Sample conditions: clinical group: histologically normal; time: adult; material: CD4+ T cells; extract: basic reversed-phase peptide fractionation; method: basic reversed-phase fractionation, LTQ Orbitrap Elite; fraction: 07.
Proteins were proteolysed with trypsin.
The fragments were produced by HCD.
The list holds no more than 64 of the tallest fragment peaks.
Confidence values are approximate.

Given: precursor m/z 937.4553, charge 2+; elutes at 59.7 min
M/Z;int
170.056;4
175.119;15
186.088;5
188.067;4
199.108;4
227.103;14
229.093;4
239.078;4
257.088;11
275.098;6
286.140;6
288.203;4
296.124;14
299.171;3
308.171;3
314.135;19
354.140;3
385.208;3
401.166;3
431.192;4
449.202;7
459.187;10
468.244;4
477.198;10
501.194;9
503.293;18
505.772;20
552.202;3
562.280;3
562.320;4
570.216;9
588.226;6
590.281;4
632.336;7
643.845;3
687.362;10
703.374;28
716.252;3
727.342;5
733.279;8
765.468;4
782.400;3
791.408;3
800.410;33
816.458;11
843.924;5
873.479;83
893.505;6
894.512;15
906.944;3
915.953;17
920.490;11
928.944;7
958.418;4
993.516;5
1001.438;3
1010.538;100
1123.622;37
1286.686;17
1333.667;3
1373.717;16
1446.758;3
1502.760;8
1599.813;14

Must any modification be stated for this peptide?
Yes (carbamylation on the N-terminus).

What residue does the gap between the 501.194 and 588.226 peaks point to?
A residue mass of 87.032, that of serine (S), matches the observed gap of 87.032.

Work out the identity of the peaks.
1010.538 is y9, 873.479 is y8, 1123.622 is y10, 800.410 is y14++, 703.374 is y6, 505.772 is y9++, 314.135 is int(SPE), 503.293 is y4, 1286.686 is y11, 1373.717 is y12, 175.119 is y1, 1599.813 is y14, 296.124 is int(SPE-H2O), 227.103 is int(PE), 257.088 is b3-H2O, 816.458 is y7, 477.198 is int(PESY), 687.362 is y12++, 501.194 is b5, 570.216 is b6-H2O, 733.279 is b7-H2O, 1502.760 is y13, 632.336 is y5, 928.944 is precursor-NH3++, 588.226 is b6, 275.098 is b3, 843.924 is y15++, 993.516 is y9-NH3, 727.342 is int(PESYIH), 199.108 is int(PE-CO), 590.281 is int(PESYI), 288.203 is y2, 562.320 is y10++, 170.056 is b2-H2O, 188.067 is b2, 1001.438 is b9, 354.140 is b4-H2O, 791.408 is y14-H2O++, 308.171 is int(IHG), 643.845 is y11++, 401.166 is int(SSPE)

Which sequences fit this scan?
(carb)-GSSPESYIHGIAESQLR
Confidence in the match: secure, 99%
Lower-ranked matches: n/a